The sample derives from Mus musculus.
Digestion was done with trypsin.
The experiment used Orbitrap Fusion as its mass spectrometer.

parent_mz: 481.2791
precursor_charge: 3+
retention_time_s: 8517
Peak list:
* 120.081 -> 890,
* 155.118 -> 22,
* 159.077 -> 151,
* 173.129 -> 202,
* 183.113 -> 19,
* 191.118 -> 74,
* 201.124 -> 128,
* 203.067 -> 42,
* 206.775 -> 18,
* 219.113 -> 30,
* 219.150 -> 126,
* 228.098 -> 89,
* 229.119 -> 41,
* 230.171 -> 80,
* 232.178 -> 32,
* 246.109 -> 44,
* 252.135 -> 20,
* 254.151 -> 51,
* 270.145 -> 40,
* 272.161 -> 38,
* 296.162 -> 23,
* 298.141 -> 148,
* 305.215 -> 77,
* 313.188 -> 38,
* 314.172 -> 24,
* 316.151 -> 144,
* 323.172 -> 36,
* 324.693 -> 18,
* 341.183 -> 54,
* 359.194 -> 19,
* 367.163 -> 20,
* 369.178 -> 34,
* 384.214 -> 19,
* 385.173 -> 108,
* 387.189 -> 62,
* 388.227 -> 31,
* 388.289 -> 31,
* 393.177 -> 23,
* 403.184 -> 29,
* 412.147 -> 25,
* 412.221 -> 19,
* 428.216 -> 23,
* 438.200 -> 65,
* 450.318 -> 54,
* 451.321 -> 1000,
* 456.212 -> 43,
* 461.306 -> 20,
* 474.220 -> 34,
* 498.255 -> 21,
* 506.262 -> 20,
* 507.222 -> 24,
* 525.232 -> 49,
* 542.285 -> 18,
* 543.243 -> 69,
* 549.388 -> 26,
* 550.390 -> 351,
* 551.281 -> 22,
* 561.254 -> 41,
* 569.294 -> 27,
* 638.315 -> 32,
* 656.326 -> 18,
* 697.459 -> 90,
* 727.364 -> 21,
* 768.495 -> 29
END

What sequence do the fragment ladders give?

For precursor m/z 481.2791 and charge 3+: neutral mass 1440.815 Da.

The y ladder begins at 19.018 (water plus a proton) and is read from the C-terminus:
y1 451.321: +432.303 = K(+304.21)
y2 550.390: +99.069 = V
y3 697.459: +147.069 = F
y4 768.495: +71.036 = A
Last y ion to MH+: 673.33 = a stretch of undetermined residues

Take a proton (1.007) as the start and read the b series from the N-terminus:
b2 159.077: +158.070 = possibly A + S, or G + T
b3 246.109: +87.032 = S
b4 359.194: +113.085 = L/I
b5 474.220: +115.026 = D
b6 561.254: +87.034 = S

Across the two ladders, b 561.254 to the complement of y 768.495: 113.08 = L/I

Combined: (158.070 Da)SLDSLAFVK(+304.21). These steps give only the mass of each gap. L = Leu or Ile.

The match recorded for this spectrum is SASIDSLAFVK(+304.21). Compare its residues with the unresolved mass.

The gap of 158.070 is SA, calculated 158.069.
Whole peptide: calculated 1440.815 Da, measured 1440.815.

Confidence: 99%
Matched peaks: y1+ 451.321 | y2+ 550.390 | y3+ 697.459 | y4+ 768.495 | b2+ 159.077 | b3+ 246.109 | b4+ 359.194 | b5+ 474.220 | b6+ 561.254 | b3-H2O+ 228.098 | b4-H2O+ 341.183 | b5-H2O+ 456.212 | b6-H2O+ 543.243 | b7-H2O+ 656.326 | b8-H2O+ 727.364 | SI-CO internal 173.129 | SI-H2O internal 183.113 | AF-CO internal 191.118 | SI internal 201.124 | DS internal 203.067 | AF internal 219.113 | ID internal 229.119 | ASI-H2O internal 254.151 | ASI internal 272.161 | SID-H2O internal 298.141 | SID internal 316.151 | ASID internal 387.189 | SIDS internal 403.184 | imm F 120.081 | cleaved tag 305.215